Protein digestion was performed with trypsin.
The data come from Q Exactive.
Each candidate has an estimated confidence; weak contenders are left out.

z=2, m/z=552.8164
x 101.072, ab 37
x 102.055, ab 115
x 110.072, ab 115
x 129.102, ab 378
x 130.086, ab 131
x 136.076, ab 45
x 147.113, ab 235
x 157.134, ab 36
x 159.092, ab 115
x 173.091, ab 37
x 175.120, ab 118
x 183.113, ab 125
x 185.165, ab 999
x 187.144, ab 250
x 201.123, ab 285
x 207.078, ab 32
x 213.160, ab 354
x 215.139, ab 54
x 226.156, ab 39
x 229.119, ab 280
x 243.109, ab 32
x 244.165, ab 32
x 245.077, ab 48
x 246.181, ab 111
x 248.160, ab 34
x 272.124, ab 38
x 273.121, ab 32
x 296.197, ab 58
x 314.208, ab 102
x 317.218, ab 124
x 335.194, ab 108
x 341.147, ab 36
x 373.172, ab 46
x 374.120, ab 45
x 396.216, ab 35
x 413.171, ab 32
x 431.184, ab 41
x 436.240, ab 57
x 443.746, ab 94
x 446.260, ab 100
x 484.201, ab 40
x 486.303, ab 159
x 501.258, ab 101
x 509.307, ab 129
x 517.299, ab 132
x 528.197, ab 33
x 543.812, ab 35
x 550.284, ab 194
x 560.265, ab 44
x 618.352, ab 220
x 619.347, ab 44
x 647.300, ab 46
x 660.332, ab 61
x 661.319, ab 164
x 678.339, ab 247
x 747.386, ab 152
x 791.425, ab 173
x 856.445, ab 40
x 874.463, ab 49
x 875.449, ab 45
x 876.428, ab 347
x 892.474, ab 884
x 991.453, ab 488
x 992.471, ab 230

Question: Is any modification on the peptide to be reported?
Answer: Nope.

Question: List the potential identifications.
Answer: IVTLQNTSTK, 0.99

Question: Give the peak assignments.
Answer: 101.072 Q immonium | 129.102 y1-H2O | 130.086 y1-NH3 | 147.113 y1 | 183.113 VT-H2O internal | 185.165 a2 | 187.144 TL-CO internal | 201.123 VT internal | 213.160 b2 | 215.139 TL internal | 243.109 QN internal | 248.160 y2 | 296.197 b3-H2O | 314.208 b3 | 335.194 y3 | 396.216 y7^2 | 436.240 y4 | 543.812 prec-H2O^2 | 550.284 y5 | 660.332 y6-H2O | 661.319 y6-NH3 | 678.339 y6 | 791.425 y7 | 874.463 y8-H2O | 875.449 y8-NH3 | 892.474 y8
Probable second peptide in the scan: IDEETAEAVK (2+), giving 229.119 b2 | 246.181 y2 | 317.218 y3 | 446.260 y4 | 517.299 y5 | 747.386 y7 | 876.428 y8 | 991.453 y9